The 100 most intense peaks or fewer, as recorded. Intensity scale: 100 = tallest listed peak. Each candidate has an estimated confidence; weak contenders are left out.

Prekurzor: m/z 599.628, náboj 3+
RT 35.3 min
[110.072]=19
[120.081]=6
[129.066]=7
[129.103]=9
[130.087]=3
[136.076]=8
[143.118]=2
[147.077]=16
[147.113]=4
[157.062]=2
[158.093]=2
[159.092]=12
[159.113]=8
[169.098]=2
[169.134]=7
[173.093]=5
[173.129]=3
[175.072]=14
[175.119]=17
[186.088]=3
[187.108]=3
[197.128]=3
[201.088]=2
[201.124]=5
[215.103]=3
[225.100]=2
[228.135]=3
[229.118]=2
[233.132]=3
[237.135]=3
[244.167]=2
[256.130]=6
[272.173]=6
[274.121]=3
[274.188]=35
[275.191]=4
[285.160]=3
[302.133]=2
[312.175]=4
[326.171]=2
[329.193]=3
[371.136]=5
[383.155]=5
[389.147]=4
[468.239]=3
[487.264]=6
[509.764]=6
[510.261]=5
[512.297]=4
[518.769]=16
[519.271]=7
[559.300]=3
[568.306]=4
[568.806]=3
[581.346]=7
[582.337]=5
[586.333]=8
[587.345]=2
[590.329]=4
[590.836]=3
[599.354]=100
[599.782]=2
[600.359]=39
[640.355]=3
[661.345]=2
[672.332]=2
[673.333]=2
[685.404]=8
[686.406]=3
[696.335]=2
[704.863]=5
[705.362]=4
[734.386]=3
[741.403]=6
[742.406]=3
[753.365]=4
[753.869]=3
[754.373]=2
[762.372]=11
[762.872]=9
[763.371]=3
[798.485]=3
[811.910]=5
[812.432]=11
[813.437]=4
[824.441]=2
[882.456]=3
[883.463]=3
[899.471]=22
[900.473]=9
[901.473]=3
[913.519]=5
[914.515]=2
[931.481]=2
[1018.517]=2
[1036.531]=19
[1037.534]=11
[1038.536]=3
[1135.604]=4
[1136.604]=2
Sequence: SSVDSWVHSATQSLHR - firm, 99%
Formula: C76H117N25O26
Cleavages seen: 13 of 15
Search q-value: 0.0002
Precursor neutral mass: 1795.862 Da
Order taken from the database: S13-L14
Fragment annotation: [(899.47, "y8"), (1036.53, "y9"), (110.07, "Imm-H"), (175.12, "y1"), (147.08, "a2"), (518.77, "y9++"), (175.07, "b2"), (159.09, "Imm-W"), (762.37, "y13++"), (1037.53, "y9 isotope"), (812.43, "y7"), (900.47, "y8 isotope"), (762.87, "y13++ isotope"), (159.11, "internal SV-CO"), (519.27, "y9++ isotope"), (741.40, "y6"), (509.76, "y9-H2O++"), (256.13, "b3-H2O"), (811.91, "y14++"), (201.12, "internal SL"), (371.14, "internal DSW-H2O"), (704.86, "y12++"), (173.09, "internal AT"), (510.26, "y9-H2O++ isotope"), (568.31, "y10++"), (389.15, "internal DSW"), (1135.60, "y10"), (705.36, "y12++ isotope"), (512.30, "y4"), (312.18, "y2"), (753.37, "y13-H2O++"), (813.44, "y7 isotope"), (173.13, "internal SL-CO"), (187.11, "internal SV"), (1038.54, "y9 2nd isotope"), (753.87, "y13-H2O++ isotope"), (763.37, "y13++ 2nd isotope"), (742.41, "y6 isotope"), (901.47, "y8 2nd isotope"), (237.14, "internal VH"), (640.36, "y5"), (568.81, "y10++ isotope"), (274.12, "internal SW"), (883.46, "y8-NH3 isotope"), (882.46, "y8-NH3"), (215.10, "internal VD"), (559.30, "y10-H2O++"), (661.35, "y11++"), (1136.60, "y10 isotope"), (157.06, "b2-H2O"), (225.10, "internal HS"), (302.13, "internal SVD"), (158.09, "y1-NH3"), (754.37, "y13-H2O++ 2nd isotope"), (1018.52, "y9-H2O"), (169.10, "internal SV-H2O")]
Apparently also in the isolation window: QGVDIVVGTPGR (2+), giving b2 186.09, y3 329.19, y5 487.26, y6 586.33, y7 685.40, y8 798.49, y9 913.52

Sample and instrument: The peptides come from proteins digested with trypsin. The spectra were recorded with HCD fragmentation.